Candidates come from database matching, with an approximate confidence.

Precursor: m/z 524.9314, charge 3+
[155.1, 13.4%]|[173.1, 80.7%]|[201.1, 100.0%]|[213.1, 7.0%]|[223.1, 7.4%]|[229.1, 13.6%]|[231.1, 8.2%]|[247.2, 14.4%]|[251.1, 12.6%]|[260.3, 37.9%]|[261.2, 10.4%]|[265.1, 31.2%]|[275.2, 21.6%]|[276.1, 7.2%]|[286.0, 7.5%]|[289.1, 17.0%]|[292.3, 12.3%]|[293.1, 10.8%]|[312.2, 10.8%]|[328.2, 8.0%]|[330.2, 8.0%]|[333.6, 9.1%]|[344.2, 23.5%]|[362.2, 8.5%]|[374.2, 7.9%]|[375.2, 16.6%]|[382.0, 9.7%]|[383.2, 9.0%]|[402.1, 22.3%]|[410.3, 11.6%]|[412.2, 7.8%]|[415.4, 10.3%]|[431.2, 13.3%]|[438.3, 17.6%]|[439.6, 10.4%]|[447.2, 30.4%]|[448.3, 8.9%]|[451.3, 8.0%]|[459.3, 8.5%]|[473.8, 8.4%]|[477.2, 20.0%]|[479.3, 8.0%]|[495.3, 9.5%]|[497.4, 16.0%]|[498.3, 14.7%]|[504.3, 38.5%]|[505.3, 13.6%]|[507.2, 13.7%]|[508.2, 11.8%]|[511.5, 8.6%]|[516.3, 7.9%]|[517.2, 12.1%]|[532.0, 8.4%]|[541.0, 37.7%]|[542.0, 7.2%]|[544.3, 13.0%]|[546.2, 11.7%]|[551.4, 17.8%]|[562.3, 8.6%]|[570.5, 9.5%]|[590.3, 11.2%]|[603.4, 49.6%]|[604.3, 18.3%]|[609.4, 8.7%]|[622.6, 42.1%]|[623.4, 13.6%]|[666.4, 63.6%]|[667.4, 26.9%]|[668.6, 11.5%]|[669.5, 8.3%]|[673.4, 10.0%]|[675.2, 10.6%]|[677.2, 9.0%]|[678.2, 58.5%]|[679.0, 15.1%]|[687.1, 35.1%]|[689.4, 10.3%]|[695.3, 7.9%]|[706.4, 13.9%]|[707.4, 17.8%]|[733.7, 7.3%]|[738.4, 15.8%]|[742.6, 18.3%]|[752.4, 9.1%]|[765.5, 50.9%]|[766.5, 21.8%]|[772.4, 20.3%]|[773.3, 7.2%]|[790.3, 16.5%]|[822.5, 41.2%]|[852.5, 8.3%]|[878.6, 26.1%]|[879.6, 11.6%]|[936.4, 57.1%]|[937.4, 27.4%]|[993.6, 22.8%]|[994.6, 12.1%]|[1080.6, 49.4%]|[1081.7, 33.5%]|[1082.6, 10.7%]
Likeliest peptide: AEEYSDLVDLYKK
Reliability: very high
Calculated mass: 1571.7719 Da | Precursor mass error: +0.3 ppm | Share of listed intensity explained: 40% | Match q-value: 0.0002 | Precursor neutral mass: 1571.772 Da
Labelled peaks: 201.1 (b2), 173.1 (a2), 666.4 (y5), 765.5 (y6), 1080.6 (y9), 622.6 (y10^2), 541.0 (y9^2), 687.1 (y11^2), 1081.7 (y9 M+1), 667.4 (y5 M+1), 878.6 (y7), 993.6 (y8), 766.5 (y6 M+1), 275.2 (y2), 551.4 (y4), 438.3 (y3), 790.3 (b7-18), 497.4 (y8^2), 994.6 (y8 M+1), 879.6 (y7 M+1), 312.2 (b3-18), 677.2 (b6-18), 562.3 (b5-18), 330.2 (b3), 695.3 (b6), 374.2 (y6-18^2)

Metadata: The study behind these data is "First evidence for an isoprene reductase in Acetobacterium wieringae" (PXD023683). The sample: organism: enrichment culture (Acetobacterium wieringae and Comamonas sp.); material: cells; medium: H2/bicarbonate minimal medium; treatment: no isoprene; time: 10 days. Proteins were cut into peptides with trypsin. How were the spectra acquired? On Orbitrap Fusion Lumos, using HCD. Fragments were measured at unit resolution, so match them within 0.5 m/z.